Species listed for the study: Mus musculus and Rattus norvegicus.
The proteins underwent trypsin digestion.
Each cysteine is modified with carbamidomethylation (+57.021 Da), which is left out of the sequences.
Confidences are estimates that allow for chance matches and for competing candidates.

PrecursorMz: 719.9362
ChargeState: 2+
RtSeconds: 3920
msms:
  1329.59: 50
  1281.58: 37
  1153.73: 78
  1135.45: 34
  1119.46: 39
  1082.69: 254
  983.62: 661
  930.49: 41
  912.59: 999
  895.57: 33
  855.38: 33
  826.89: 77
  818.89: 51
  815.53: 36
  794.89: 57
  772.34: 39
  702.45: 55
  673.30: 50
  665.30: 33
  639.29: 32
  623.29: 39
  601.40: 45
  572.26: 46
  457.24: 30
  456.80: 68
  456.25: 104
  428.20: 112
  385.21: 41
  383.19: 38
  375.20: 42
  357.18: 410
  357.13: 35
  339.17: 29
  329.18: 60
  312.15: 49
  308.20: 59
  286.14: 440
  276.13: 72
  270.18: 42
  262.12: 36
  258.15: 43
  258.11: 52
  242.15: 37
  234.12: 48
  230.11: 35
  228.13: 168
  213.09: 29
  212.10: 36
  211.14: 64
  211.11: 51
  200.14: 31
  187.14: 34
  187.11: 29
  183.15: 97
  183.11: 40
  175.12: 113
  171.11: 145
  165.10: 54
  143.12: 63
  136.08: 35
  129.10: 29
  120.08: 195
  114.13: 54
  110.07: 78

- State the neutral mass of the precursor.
  The expression (m/z − 1.00728) × 2 evaluates to 1437.858 Da.

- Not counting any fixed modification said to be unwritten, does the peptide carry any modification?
  Nope.

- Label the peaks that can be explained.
  175.12 -> y1 +R | 601.40 -> y5 | 702.45 -> y6 +T | 815.53 -> y7 +L | 912.59 -> y8 +P | 456.80 -> y8^2+ | 983.62 -> y9 +A | 1082.69 -> y10 +V | 1153.73 -> y11 +A | 286.14 -> b3 +ADV | 357.18 -> b4 +A | 456.25 -> b5 +V | 895.57 -> y8-NH3 | 339.17 -> b4-H2O | 258.15 -> a3 | 329.18 -> a4 | 143.12 -> int(VA-CO) | 171.11 -> int(VA) | 183.15 -> int(PL-CO) | 211.14 -> int(PL) | 242.15 -> int(AVA) | 270.18 -> int(VAV) | 385.21 -> int(DVAV)

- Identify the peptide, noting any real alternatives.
  ADVAVAPLTITLVR, 98%
Probable co-eluting peptide: INFQTPGM(+15.99)LSHPPIPITDMAEHMER (4+), giving 228.13 -> b2 | 375.20 -> b3 | 572.26 -> y4 | 772.34 -> y6 | 1119.46 -> y9 | 1329.59 -> y11